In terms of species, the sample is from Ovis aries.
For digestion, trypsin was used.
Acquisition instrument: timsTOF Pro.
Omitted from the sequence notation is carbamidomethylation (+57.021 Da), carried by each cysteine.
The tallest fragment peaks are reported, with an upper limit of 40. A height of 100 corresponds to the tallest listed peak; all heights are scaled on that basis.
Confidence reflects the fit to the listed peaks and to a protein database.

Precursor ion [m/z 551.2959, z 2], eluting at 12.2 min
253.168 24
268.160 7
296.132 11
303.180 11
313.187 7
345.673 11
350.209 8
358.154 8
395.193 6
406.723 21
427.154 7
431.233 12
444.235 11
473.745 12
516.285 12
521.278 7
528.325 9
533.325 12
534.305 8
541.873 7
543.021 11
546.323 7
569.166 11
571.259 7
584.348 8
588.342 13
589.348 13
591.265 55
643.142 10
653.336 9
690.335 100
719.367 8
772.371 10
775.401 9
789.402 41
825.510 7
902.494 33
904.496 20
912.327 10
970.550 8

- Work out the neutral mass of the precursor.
  1100.577 Da, from (m/z − 1.00728) × 2.

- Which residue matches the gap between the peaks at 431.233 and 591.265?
  For a gap of 160.032, the match is cysteine (C) with carbamidomethylation, with residue mass 160.031.

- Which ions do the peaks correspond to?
    303.180 y2 +QR
  431.233 y3 +Q
  591.265 y4 +C
  296.132 y4++
  690.335 y5 +V
  345.673 y5++
  789.402 y6 +V
  902.494 y7 +L
  313.187 b3 +AQL
  772.371 y6-NH3
  653.336 b6-H2O

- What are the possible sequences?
  AQLVVCQQR, probability 99%

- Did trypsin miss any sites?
  No, none.

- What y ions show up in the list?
  y2, y3, y4, y5, y6 and y7.